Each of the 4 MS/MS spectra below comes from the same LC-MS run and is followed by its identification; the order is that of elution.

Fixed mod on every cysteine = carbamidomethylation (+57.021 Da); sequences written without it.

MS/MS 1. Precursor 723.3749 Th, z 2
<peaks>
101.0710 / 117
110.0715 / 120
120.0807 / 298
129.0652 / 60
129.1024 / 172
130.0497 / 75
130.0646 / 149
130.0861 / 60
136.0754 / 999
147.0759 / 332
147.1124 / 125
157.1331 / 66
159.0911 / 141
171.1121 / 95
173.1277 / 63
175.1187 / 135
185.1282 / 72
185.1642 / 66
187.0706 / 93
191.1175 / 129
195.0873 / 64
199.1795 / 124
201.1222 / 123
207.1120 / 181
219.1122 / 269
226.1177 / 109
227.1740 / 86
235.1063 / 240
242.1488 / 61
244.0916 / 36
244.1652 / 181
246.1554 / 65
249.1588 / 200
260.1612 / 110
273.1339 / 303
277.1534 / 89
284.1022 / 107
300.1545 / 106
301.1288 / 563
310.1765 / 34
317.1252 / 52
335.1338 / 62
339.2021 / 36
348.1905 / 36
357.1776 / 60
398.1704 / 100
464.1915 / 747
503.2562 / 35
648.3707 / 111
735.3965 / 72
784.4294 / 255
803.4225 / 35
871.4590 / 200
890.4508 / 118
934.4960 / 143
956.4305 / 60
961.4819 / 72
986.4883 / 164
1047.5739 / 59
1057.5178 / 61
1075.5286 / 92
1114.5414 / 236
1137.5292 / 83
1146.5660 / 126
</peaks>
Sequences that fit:
1. YAYLAQSPQLYK with an M+1 precursor (probable, 85%)
Interpreted peaks:
<peaks>
101.0710 / 117 [Imm-Q]
110.0715 / 120 [n/a]
120.0807 / 298 [n/a]
129.0652 / 60 [n/a]
129.1024 / 172 [y1-H2O]
130.0497 / 75 [n/a]
130.0646 / 149 [n/a]
130.0861 / 60 [y1-NH3]
136.0754 / 999 [Imm-Y]
147.0759 / 332 [n/a]
147.1124 / 125 [y1]
157.1331 / 66 [n/a]
159.0911 / 141 [n/a]
171.1121 / 95 [n/a]
173.1277 / 63 [n/a]
175.1187 / 135 [n/a]
185.1282 / 72 [n/a]
185.1642 / 66 [n/a]
187.0706 / 93 [n/a]
191.1175 / 129 [n/a]
195.0873 / 64 [n/a]
199.1795 / 124 [n/a]
201.1222 / 123 [n/a]
207.1120 / 181 [a2]
219.1122 / 269 [n/a]
226.1177 / 109 [n/a]
227.1740 / 86 [n/a]
235.1063 / 240 [b2]
242.1488 / 61 [n/a]
244.0916 / 36 [n/a]
244.1652 / 181 [n/a]
246.1554 / 65 [n/a]
249.1588 / 200 [n/a]
260.1612 / 110 [n/a]
273.1339 / 303 [n/a]
277.1534 / 89 [n/a]
284.1022 / 107 [n/a]
300.1545 / 106 [n/a]
301.1288 / 563 [n/a]
310.1765 / 34 [y2]
317.1252 / 52 [n/a]
335.1338 / 62 [n/a]
339.2021 / 36 [internal-PQL]
348.1905 / 36 [internal-AYL]
357.1776 / 60 [n/a]
398.1704 / 100 [b3]
464.1915 / 747 [n/a]
503.2562 / 35 [n/a]
648.3707 / 111 [y5]
735.3965 / 72 [y6]
784.4294 / 255 [n/a]
803.4225 / 35 [n/a]
871.4590 / 200 [n/a]
890.4508 / 118 [n/a]
934.4960 / 143 [y8]
956.4305 / 60 [n/a]
961.4819 / 72 [n/a]
986.4883 / 164 [n/a]
1047.5739 / 59 [y9]
1057.5178 / 61 [n/a]
1075.5286 / 92 [n/a]
1114.5414 / 236 [n/a]
1137.5292 / 83 [n/a]
1146.5660 / 126 [n/a]
</peaks>

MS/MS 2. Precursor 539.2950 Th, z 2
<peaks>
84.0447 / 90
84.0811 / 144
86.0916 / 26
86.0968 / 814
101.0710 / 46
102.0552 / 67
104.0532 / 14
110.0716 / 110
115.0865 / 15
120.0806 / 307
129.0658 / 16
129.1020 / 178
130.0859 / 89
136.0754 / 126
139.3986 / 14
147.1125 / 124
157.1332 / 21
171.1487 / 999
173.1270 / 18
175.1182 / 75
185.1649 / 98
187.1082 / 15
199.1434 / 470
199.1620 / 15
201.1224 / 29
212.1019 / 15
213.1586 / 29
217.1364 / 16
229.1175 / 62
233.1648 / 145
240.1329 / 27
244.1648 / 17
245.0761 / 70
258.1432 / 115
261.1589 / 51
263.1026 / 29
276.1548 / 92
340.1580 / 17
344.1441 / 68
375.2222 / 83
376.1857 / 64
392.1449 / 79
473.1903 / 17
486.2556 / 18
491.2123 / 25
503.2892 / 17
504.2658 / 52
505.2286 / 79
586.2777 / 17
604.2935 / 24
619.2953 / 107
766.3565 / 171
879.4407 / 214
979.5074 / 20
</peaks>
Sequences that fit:
1. VVLFDEVEK (confident, 99%)
Peptide ends: one end was not made by the enzyme
Interpreted peaks:
<peaks>
84.0447 / 90 [Imm-E-H2O]
84.0811 / 144 [Imm-K-NH3]
86.0916 / 26 [n/a]
86.0968 / 814 [Imm-L/I]
101.0710 / 46 [n/a]
102.0552 / 67 [Imm-E]
104.0532 / 14 [n/a]
110.0716 / 110 [n/a]
115.0865 / 15 [n/a]
120.0806 / 307 [Imm-F]
129.0658 / 16 [n/a]
129.1020 / 178 [y1-H2O]
130.0859 / 89 [y1-NH3]
136.0754 / 126 [n/a]
139.3986 / 14 [n/a]
147.1125 / 124 [y1]
157.1332 / 21 [n/a]
171.1487 / 999 [a2]
173.1270 / 18 [n/a]
175.1182 / 75 [n/a]
185.1649 / 98 [internal-VL-CO]
187.1082 / 15 [n/a]
199.1434 / 470 [b2]
199.1620 / 15 [n/a]
201.1224 / 29 [internal-EV-CO]
212.1019 / 15 [n/a]
213.1586 / 29 [internal-VL]
217.1364 / 16 [n/a]
229.1175 / 62 [internal-EV]
233.1648 / 145 [internal-LF-CO]
240.1329 / 27 [n/a]
244.1648 / 17 [n/a]
245.0761 / 70 [internal-DE]
258.1432 / 115 [y2-H2O]
261.1589 / 51 [internal-LF]
263.1026 / 29 [internal-FD]
276.1548 / 92 [y2]
340.1580 / 17 [n/a]
344.1441 / 68 [internal-DEV]
375.2222 / 83 [y3]
376.1857 / 64 [internal-LFD]
392.1449 / 79 [internal-FDE]
473.1903 / 17 [internal-DEVE]
486.2556 / 18 [y4-H2O]
491.2123 / 25 [internal-FDEV]
503.2892 / 17 [n/a]
504.2658 / 52 [y4]
505.2286 / 79 [internal-LFDE]
586.2777 / 17 [n/a]
604.2935 / 24 [n/a]
619.2953 / 107 [y5]
766.3565 / 171 [y6]
879.4407 / 214 [y7]
979.5074 / 20 [n/a]
</peaks>

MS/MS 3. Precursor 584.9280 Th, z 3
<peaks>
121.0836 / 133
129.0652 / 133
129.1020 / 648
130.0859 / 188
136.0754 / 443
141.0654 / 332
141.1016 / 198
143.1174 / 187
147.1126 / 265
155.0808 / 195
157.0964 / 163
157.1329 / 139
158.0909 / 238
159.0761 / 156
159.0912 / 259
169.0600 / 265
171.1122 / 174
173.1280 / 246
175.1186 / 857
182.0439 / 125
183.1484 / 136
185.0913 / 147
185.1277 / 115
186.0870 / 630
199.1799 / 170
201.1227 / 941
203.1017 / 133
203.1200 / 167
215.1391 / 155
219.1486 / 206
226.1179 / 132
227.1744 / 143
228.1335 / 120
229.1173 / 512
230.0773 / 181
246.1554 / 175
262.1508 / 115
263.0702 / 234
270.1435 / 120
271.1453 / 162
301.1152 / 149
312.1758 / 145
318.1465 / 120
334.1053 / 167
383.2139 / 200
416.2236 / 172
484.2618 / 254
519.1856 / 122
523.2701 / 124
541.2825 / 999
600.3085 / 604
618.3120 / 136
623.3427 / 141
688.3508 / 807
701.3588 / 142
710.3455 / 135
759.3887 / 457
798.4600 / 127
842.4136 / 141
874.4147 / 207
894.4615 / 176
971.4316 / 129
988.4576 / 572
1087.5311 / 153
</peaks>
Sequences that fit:
1. ANADM[Oxidation]FVNDAFGTAHR (confident, 99%)
Peptide ends: one end was not made by the enzyme
Interpreted peaks:
<peaks>
121.0836 / 133 [n/a]
129.0652 / 133 [n/a]
129.1020 / 648 [n/a]
130.0859 / 188 [n/a]
136.0754 / 443 [n/a]
141.0654 / 332 [n/a]
141.1016 / 198 [n/a]
143.1174 / 187 [n/a]
147.1126 / 265 [n/a]
155.0808 / 195 [n/a]
157.0964 / 163 [n/a]
157.1329 / 139 [n/a]
158.0909 / 238 [a2]
159.0761 / 156 [n/a]
159.0912 / 259 [n/a]
169.0600 / 265 [b2-NH3]
171.1122 / 174 [n/a]
173.1280 / 246 [n/a]
175.1186 / 857 [y1]
182.0439 / 125 [n/a]
183.1484 / 136 [n/a]
185.0913 / 147 [n/a]
185.1277 / 115 [n/a]
186.0870 / 630 [b2]
199.1799 / 170 [n/a]
201.1227 / 941 [n/a]
203.1017 / 133 [n/a]
203.1200 / 167 [n/a]
215.1391 / 155 [n/a]
219.1486 / 206 [n/a]
226.1179 / 132 [n/a]
227.1744 / 143 [n/a]
228.1335 / 120 [n/a]
229.1173 / 512 [n/a]
230.0773 / 181 [n/a]
246.1554 / 175 [n/a]
262.1508 / 115 [n/a]
263.0702 / 234 [n/a]
270.1435 / 120 [n/a]
271.1453 / 162 [y5++]
301.1152 / 149 [internal-NAD]
312.1758 / 145 [y2]
318.1465 / 120 [n/a]
334.1053 / 167 [internal-ADM[Oxidation]]
383.2139 / 200 [y3]
416.2236 / 172 [n/a]
484.2618 / 254 [y4]
519.1856 / 122 [b5]
523.2701 / 124 [y5-H2O]
541.2825 / 999 [y5]
600.3085 / 604 [n/a]
618.3120 / 136 [n/a]
623.3427 / 141 [n/a]
688.3508 / 807 [y6]
701.3588 / 142 [n/a]
710.3455 / 135 [n/a]
759.3887 / 457 [y7]
798.4600 / 127 [n/a]
842.4136 / 141 [n/a]
874.4147 / 207 [y8]
894.4615 / 176 [n/a]
971.4316 / 129 [y9-NH3]
988.4576 / 572 [y9]
1087.5311 / 153 [y10]
</peaks>

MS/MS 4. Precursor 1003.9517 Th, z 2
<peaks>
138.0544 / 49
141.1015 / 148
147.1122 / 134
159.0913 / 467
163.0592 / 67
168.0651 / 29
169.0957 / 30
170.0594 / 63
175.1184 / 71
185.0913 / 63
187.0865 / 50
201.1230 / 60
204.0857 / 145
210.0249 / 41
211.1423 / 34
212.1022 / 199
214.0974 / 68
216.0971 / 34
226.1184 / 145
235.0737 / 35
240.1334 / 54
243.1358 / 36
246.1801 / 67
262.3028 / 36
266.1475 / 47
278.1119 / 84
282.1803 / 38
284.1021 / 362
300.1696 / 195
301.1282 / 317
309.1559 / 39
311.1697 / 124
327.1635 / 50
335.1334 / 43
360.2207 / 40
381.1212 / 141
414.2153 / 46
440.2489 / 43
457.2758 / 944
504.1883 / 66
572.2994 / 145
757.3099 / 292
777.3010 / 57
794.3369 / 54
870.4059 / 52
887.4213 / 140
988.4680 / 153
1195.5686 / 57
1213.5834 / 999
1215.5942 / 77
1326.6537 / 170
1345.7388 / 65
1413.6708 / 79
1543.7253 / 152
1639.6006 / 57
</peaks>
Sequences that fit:
1. WNYGCLPQTWEDPNVK (confident, 99%)
Peptide ends: one end was not made by the enzyme
Interpreted peaks:
<peaks>
138.0544 / 49 [n/a]
141.1015 / 148 [n/a]
147.1122 / 134 [y1]
159.0913 / 467 [Imm-W]
163.0592 / 67 [n/a]
168.0651 / 29 [n/a]
169.0957 / 30 [n/a]
170.0594 / 63 [n/a]
175.1184 / 71 [n/a]
185.0913 / 63 [n/a]
187.0865 / 50 [n/a]
201.1230 / 60 [n/a]
204.0857 / 145 [n/a]
210.0249 / 41 [n/a]
211.1423 / 34 [internal-LP]
212.1022 / 199 [internal-PN]
214.0974 / 68 [n/a]
216.0971 / 34 [n/a]
226.1184 / 145 [internal-PQ]
235.0737 / 35 [n/a]
240.1334 / 54 [n/a]
243.1358 / 36 [n/a]
246.1801 / 67 [y2]
262.3028 / 36 [n/a]
266.1475 / 47 [n/a]
278.1119 / 84 [internal-NY]
282.1803 / 38 [n/a]
284.1021 / 362 [b2-NH3]
300.1696 / 195 [n/a]
301.1282 / 317 [b2]
309.1559 / 39 [internal-PQT-H2O]
311.1697 / 124 [internal-PNV]
327.1635 / 50 [internal-PQT]
335.1334 / 43 [internal-NYG]
360.2207 / 40 [y3]
381.1212 / 141 [internal-YGC]
414.2153 / 46 [n/a]
440.2489 / 43 [y4-NH3]
457.2758 / 944 [y4]
504.1883 / 66 [b4-NH3]
572.2994 / 145 [y5]
757.3099 / 292 [internal-PQTWED]
777.3010 / 57 [b6-NH3]
794.3369 / 54 [b6]
870.4059 / 52 [y7-NH3]
887.4213 / 140 [y7]
988.4680 / 153 [y8]
1195.5686 / 57 [y10-H2O]
1213.5834 / 999 [y10]
1215.5942 / 77 [n/a]
1326.6537 / 170 [y11]
1345.7388 / 65 [n/a]
1413.6708 / 79 [n/a]
1543.7253 / 152 [y13]
1639.6006 / 57 [n/a]
</peaks>

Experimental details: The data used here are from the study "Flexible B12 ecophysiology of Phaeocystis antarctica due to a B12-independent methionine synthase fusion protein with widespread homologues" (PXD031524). Organism: Phaeocystis antarctica. Cleaved with trypsin. Source instrument: Q Exactive.